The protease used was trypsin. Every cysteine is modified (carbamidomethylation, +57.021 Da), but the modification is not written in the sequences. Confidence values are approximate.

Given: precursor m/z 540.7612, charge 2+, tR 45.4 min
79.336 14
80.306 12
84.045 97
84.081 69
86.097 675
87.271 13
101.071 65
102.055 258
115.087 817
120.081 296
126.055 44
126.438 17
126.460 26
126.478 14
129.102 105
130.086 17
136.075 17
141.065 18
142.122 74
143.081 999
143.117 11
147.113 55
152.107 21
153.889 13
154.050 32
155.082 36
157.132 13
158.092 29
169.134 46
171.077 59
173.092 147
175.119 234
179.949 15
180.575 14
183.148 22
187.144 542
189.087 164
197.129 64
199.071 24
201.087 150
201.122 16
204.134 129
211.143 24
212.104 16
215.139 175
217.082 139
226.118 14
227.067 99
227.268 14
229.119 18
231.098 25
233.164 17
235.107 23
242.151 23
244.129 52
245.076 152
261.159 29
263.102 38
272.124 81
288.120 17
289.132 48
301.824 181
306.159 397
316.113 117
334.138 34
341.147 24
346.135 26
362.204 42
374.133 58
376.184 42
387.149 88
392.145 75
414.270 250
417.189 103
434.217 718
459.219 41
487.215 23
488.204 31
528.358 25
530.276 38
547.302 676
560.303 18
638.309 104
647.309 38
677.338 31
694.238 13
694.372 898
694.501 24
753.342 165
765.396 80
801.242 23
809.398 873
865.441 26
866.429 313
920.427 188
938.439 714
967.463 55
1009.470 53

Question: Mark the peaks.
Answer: y1 +R (175.119), y2 +M (306.159), y3 +Q (434.217), y4 +L (547.302), y5 +F (694.372), y6 +D (809.398), y7 +E (938.439), y8 +A (1009.470), b2 +AA (143.081), b3 +E (272.124), b4 +D (387.149), b6 +FL (647.309), y1-NH3 (158.092), y2-NH3 (289.132), y3-NH3 (417.189), y4-NH3 (530.276), y5-NH3 (677.338), y7-H2O (920.427), a2 (115.087), a3 (244.129), internal-AE-CO (173.092), internal-AE (201.087), internal-ED-CO (217.082), internal-ED-H2O (227.067), internal-FL-CO (233.164), internal-DF-CO (235.107), internal-LQ (242.151), internal-ED (245.076), internal-FL (261.159), internal-DF (263.102), internal-AED (316.113), internal-EDF-H2O (374.133), internal-DFL (376.184), internal-EDF (392.145), E-H2O immonium (84.045), L/I immonium (86.097), Q immonium (101.071), E immonium (102.055), F immonium (120.081)

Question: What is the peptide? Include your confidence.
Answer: AAEDFLQMR, 0.99

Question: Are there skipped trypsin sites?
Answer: Count: 0.

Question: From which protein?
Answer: Protein kinase domain-containing protein (SMACR_02970, A0A8S9A330), residues 576 to 584.

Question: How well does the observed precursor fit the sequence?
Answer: Theoretical m/z 540.7608; mass error +0.8 ppm.

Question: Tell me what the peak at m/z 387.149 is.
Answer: Peak m/z 387.149 -> b4: the first 4 residues (AAED), charge 1+.